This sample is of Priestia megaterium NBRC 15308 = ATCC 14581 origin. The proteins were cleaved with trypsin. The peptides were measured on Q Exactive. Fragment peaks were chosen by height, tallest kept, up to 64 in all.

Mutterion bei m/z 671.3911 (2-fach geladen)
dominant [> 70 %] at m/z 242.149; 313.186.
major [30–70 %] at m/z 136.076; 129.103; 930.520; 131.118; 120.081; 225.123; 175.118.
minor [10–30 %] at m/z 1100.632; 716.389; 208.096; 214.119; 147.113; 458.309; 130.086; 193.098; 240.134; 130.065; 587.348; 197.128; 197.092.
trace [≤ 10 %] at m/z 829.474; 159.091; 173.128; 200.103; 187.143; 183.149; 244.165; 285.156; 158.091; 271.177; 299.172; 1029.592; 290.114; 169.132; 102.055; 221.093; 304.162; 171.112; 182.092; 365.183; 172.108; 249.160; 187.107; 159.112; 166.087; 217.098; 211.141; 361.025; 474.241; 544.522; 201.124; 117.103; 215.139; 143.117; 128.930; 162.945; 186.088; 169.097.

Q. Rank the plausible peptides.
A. IQAVTIEEGLLR (99%)

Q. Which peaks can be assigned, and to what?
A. imm. E at 102.06, internal-AV-CO at 143.12, y1-NH3 at 158.09, internal-AV at 171.11, internal-QA-CO at 172.11, internal-VT-CO at 173.13, y1 at 175.12, internal-TI-CO at 187.14, internal-TI-H2O at 197.13, internal-QA at 200.10, internal-VT at 201.12, internal-TI at 215.14, b2-NH3 at 225.12, b2 at 242.15, y2-NH3 at 271.18, internal-QAV at 299.17, b3 at 313.19, y4 at 458.31, y5 at 587.35, y6 at 716.39, y7 at 829.47, y8 at 930.52, y9 at 1029.59, y10 at 1100.63

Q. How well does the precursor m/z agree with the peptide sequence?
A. The error is +1.0 ppm, given a calculated m/z of 671.3905.